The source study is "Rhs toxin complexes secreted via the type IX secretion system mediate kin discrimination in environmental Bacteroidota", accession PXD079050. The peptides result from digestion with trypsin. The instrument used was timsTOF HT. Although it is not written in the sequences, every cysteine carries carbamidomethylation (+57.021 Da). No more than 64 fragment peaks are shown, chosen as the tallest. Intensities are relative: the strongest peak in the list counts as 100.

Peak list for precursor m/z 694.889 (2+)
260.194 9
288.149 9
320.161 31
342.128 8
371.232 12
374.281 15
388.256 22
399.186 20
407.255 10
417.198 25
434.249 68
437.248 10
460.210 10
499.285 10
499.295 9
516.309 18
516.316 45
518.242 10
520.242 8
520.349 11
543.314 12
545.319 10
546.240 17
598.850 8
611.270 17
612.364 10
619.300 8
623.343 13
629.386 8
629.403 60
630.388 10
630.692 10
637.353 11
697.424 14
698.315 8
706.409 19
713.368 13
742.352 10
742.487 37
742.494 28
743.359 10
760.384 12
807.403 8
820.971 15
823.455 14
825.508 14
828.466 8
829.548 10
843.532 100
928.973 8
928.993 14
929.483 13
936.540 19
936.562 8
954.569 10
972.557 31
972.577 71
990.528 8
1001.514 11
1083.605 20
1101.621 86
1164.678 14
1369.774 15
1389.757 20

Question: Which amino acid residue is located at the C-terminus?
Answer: K, that is, lysine.

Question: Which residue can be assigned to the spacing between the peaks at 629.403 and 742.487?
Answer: A difference of 113.084 is observed; it matches leucine or isoleucine (L/I), residue mass 113.084.

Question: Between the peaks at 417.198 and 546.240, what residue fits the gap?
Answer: The spacing comes out at 129.042. That corresponds to glutamate (E), residue mass 129.043.

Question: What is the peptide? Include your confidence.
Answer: SSIEETLIQQLK
Confidence: 99%

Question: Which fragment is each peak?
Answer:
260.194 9 y2
288.149 9 ?
320.161 31 ?
342.128 8 ?
371.232 12 y3-NH3
374.281 15 ?
388.256 22 y3
399.186 20 b4-H2O
407.255 10 ?
417.198 25 b4
434.249 68 ?
437.248 10 ?
460.210 10 ?
499.285 10 y4-NH3
499.295 9 ?
516.309 18 ?
516.316 45 y4
518.242 10 ?
520.242 8 ?
520.349 11 ?
543.314 12 ?
545.319 10 ?
546.240 17 b5
598.850 8 y10-H2O^2
611.270 17 ?
612.364 10 y5-NH3
619.300 8 ?
623.343 13 ?
629.386 8 ?
629.403 60 y5
630.388 10 ?
630.692 10 ?
637.353 11 ?
697.424 14 ?
698.315 8 ?
706.409 19 ?
713.368 13 ?
742.352 10 b7-H2O
742.487 37 y6
742.494 28 ?
743.359 10 ?
760.384 12 b7
807.403 8 ?
820.971 15 ?
823.455 14 ?
825.508 14 y7-H2O
828.466 8 ?
829.548 10 ?
843.532 100 y7
928.973 8 ?
928.993 14 ?
929.483 13 ?
936.540 19 ?
936.562 8 ?
954.569 10 y8-H2O
972.557 31 ?
972.577 71 y8
990.528 8 ?
1001.514 11 b9
1083.605 20 y9-H2O
1101.621 86 y9
1164.678 14 ?
1369.774 15 ?
1389.757 20 ?

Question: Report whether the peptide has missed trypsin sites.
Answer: No missed cleavages.

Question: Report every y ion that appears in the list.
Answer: y2, y3, y4, y5, y6, y7, y8 and y9.